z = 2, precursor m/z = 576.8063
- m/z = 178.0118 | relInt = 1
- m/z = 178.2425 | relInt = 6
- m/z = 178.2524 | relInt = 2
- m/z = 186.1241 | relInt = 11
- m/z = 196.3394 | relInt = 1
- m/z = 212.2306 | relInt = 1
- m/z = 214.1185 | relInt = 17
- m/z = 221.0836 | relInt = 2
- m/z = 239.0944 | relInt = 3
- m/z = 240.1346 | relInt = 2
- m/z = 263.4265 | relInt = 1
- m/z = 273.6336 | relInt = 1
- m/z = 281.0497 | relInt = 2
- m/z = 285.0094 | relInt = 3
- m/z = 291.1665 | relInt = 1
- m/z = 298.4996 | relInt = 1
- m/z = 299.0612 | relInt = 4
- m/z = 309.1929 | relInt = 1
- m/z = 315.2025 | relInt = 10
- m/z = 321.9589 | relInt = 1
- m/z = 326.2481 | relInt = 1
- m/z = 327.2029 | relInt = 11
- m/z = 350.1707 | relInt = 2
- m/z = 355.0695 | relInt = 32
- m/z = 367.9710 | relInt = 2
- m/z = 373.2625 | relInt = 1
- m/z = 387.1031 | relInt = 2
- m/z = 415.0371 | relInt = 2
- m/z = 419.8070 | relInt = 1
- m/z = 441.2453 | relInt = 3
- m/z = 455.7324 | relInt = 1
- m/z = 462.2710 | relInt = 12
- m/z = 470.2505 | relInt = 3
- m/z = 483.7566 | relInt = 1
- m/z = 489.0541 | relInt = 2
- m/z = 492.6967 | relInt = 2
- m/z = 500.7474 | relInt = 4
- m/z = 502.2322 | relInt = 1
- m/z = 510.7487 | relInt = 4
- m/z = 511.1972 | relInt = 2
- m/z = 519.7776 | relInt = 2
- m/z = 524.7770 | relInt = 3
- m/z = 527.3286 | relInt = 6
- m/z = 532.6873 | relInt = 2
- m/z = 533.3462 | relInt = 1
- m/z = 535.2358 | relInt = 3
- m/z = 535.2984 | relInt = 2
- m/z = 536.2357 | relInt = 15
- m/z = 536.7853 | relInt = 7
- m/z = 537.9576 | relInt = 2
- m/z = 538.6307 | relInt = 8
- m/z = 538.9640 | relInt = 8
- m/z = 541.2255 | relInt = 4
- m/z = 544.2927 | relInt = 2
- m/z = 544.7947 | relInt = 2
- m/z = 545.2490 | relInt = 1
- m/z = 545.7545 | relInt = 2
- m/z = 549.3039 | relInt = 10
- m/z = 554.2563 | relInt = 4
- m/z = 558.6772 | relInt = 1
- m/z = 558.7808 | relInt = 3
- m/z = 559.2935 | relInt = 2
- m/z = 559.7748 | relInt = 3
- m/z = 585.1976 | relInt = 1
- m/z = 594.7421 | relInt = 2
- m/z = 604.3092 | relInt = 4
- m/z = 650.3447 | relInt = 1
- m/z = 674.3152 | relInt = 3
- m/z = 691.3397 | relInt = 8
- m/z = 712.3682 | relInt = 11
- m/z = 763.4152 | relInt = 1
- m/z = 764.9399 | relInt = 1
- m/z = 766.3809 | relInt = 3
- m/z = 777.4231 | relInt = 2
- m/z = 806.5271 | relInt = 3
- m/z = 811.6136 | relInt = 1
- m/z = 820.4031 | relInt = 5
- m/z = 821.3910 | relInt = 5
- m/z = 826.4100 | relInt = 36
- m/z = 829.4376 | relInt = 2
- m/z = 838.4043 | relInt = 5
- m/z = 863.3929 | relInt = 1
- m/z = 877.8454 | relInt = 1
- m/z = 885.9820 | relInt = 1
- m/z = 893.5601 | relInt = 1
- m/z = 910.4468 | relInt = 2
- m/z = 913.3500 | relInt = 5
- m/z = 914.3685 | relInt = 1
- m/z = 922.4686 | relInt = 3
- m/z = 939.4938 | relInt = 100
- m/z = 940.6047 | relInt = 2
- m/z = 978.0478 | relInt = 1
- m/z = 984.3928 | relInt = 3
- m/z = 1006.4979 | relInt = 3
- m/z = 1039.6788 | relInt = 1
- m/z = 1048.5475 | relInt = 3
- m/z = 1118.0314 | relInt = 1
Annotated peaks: a2 (186.1241) | b2 (214.1185) | b3-H2O (309.1929) | y3 (315.2025) | b3 (327.2029) | b4 (441.2453) | y4 (462.2710) | y8 2+ (470.2505) | y5 (549.3039) | b5 (604.3092) | b6-NH3 (674.3152) | b6 (691.3397) | y6 (712.3682) | b7-H2O (820.4031) | y7 (826.4100) | b7 (838.4043) | y8-NH3 (922.4686) | y8 (939.4938) | b9 (1006.4979)
Peptide matches:
* NVINYSFPAK	0.99
Chemical formula: C54H81N13O15; Monoisotopic mass: 1151.5975 Da; Matched intensity: 53%; Bonds covered: 7 of 9; Taxon: Homo sapiens

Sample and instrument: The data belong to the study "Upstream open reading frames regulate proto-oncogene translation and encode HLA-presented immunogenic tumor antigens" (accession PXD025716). Sample origin: Homo sapiens. No enzymatic digestion preceded the measurement of these peptides. Precursor fragmentation: CID.